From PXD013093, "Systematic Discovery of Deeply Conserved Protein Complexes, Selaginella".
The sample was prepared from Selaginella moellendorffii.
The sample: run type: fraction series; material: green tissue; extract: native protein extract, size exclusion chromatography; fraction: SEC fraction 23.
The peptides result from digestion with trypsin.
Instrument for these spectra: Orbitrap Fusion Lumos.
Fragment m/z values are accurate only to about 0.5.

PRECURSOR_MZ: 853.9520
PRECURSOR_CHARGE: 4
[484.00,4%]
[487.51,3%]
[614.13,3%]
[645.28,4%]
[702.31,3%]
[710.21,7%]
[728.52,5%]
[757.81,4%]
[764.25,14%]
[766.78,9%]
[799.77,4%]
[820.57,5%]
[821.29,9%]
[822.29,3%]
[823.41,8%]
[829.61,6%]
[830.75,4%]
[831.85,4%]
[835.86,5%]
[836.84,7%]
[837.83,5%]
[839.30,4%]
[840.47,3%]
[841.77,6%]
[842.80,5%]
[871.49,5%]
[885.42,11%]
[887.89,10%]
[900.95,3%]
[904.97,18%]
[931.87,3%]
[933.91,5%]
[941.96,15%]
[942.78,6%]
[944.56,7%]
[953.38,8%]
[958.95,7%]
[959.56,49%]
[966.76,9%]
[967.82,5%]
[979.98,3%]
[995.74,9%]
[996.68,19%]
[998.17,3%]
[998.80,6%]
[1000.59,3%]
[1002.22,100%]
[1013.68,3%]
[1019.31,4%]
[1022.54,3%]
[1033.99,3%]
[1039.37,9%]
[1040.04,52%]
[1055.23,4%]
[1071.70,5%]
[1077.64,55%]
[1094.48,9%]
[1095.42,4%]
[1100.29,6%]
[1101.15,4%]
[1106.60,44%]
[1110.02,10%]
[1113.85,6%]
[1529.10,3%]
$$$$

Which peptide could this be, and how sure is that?
#1 PSLIQYTTNRDELLEIANDLFHNVEAGVLK: 99%

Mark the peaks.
{"y5": 487.51, "b6": 702.31, "y14^2+": 764.25, "b13^2+": 766.78, "y15^2+": 820.57, "y8": 829.61, "y8 iso1": 830.75, "y16^2+": 885.42, "b15^2+": 887.89, "y24^3+": 904.97, "y17^2+": 941.96, "y9": 966.76, "y9 iso1": 967.82, "y26-H2O^3+": 995.74, "y18^2+": 998.17, "b9-H2O": 1000.59, "y27^3+": 1039.37, "b19^2+": 1094.48}